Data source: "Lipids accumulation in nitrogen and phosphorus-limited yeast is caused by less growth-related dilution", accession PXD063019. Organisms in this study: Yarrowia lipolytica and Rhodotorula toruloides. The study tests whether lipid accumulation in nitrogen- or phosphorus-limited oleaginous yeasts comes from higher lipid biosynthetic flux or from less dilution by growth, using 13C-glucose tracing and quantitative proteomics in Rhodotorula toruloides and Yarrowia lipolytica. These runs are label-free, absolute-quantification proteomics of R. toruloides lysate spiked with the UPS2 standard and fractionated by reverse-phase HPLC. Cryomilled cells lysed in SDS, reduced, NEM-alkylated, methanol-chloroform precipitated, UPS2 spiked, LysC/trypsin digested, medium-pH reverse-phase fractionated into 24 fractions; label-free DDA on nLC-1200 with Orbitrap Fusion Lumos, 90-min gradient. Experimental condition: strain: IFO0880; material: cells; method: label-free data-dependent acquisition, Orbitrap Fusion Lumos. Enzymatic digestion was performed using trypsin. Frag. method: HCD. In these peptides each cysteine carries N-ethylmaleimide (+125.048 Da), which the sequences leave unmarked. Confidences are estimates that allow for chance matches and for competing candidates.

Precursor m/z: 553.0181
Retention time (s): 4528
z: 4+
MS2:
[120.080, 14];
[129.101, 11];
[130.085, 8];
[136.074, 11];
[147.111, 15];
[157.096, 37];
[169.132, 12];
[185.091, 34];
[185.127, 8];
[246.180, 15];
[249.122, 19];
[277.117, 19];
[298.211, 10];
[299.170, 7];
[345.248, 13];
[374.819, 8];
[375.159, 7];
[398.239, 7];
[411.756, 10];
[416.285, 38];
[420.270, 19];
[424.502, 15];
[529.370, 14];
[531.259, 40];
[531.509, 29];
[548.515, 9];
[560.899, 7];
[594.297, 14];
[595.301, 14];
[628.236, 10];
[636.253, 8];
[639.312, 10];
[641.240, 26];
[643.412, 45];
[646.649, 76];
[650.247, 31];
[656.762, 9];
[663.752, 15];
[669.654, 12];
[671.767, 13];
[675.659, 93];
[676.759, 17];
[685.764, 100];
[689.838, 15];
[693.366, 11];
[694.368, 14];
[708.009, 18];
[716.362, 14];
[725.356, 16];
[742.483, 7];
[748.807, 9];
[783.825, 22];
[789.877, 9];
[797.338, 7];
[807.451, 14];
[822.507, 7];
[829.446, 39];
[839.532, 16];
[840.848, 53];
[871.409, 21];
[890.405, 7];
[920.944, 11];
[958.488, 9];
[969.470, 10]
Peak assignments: none
Candidates: no reliable match